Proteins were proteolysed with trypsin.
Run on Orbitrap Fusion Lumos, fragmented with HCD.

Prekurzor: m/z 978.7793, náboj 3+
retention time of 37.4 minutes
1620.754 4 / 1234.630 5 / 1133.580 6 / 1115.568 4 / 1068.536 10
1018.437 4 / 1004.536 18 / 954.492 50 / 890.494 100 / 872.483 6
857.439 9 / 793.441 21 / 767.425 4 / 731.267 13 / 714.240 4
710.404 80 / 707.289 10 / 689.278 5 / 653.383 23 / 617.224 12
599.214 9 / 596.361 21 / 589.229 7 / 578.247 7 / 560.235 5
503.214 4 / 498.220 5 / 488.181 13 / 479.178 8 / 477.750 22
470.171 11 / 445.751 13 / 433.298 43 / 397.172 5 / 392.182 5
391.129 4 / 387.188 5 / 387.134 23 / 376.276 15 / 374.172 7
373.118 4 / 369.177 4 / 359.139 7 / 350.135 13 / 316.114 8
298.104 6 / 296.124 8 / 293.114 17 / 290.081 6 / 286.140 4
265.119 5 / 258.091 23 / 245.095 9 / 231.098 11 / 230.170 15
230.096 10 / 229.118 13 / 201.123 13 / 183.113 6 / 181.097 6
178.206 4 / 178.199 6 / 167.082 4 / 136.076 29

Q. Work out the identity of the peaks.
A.
y7-CH4SO: 890.494
y5: 710.404
y7: 954.492
y2: 433.298
Imm-Y: 136.076
y4: 653.383
internal PC[+57.0215]E: 387.134
internal PC[+57.0215]: 258.091
y7(2+): 477.750
y3: 596.361
y6-CH4SO: 793.441
y8-CH4SO: 1004.536
internal YE: 293.114
intact tag: 230.170
y1: 376.276
a2: 201.123
y7-CH4SO(2+): 445.751
internal PC[+57.0215]ETEN: 731.267
b2: 229.118
internal TPC[+57.0215]E: 488.181
internal YEG: 350.135
internal PC[+57.0215]ETE: 617.224
internal TE: 231.098
internal PC[+57.0215]-CO: 230.096
b6: 707.289
y8: 1068.536
internal PM[+15.9949]: 245.095
y6: 857.439
internal YEGE: 479.178
internal EGE: 316.114
internal TPC[+57.0215]: 359.139
b3-H2O: 374.172
b5: 578.247
y9-CH4SO: 1133.580
internal EGE-H2O: 298.104
internal C[+57.0215]E: 290.081
b5-H2O: 560.235
internal YE-CO: 265.119
y10-CH4SO: 1234.630
internal GEVT: 387.188
b3: 392.182
b6-H2O: 689.278
internal C[+57.0215]ET: 391.129
b4-H2O: 503.214
internal C[+57.0215]ET-H2O: 373.118
internal GEV: 286.140
y13-CH4SO: 1620.754
b9-H2O: 1018.437

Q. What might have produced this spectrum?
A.
- EVYEGEVTELTPC[+57.0215]ETENPM[+15.9949]GGYGK[+229.1629]: near certain, 99%

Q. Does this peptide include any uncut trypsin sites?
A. Missed sites: 0.

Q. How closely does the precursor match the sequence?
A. With a calculated m/z of 978.7789, the error comes to +0.4 ppm.

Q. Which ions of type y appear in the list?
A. y1, y2, y3, y4, y5, y6, y7 and y8.